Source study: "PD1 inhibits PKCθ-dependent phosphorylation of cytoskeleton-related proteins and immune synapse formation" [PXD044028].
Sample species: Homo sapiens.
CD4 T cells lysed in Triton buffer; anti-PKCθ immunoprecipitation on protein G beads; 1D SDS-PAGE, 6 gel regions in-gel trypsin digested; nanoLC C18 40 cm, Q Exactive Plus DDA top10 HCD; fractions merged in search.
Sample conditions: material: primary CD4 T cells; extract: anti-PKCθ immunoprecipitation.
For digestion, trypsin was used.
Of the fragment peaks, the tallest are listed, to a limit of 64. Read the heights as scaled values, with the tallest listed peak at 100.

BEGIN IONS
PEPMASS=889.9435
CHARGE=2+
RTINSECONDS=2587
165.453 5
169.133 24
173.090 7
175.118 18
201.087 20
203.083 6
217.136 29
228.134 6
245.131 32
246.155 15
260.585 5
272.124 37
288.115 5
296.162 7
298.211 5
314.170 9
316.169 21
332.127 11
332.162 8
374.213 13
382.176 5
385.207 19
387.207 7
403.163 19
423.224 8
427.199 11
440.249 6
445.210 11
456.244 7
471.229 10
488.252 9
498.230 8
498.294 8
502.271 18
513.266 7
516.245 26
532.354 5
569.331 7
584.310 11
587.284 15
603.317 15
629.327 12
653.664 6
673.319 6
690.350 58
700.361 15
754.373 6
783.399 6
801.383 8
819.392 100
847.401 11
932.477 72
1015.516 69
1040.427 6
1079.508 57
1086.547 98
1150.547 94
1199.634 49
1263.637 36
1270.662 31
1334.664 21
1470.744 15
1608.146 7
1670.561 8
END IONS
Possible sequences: {"LMAEALAM(+15.99)IESTQQAR": "99%"}
Mods: oxidation on M8 | Error: +1.2 ppm | Share of listed intensity explained: 86% | Cleavages seen: 14 of 15 | Neutral mass: 1777.872 Da | Stretches of unproven order: L1-M2
Peak assignments: 175.118 y1, 246.155 y2, 374.213 y3, 502.271 y4, 603.317 y5, 690.350 y6, 819.392 y7, 932.477 y8, 1079.508 y9, 1150.547 y10, 1263.637 y11, 1334.664 y12, 245.131 b2, 316.169 b3, 445.210 b4, 516.245 b5, 629.327 b6, 700.361 b7, 847.401 b8, 673.319 y6-17, 801.383 y7-18, 1015.516 y9-64, 1086.547 y10-64, 1199.634 y11-64, 1270.662 y12-64, 1470.744 y14-64, 427.199 b4-18, 783.399 b8-64, 217.136 a2, 488.252 a5, 173.090 internal AE-28, 201.087 internal AE, 203.083 internal MA, 272.124 internal AEA, 296.162 internal EAL-18, 314.170 internal EAL, 332.127 internal MAE, 332.162 internal LAM(+15.99), 385.207 internal AEAL, 403.163 internal MAEA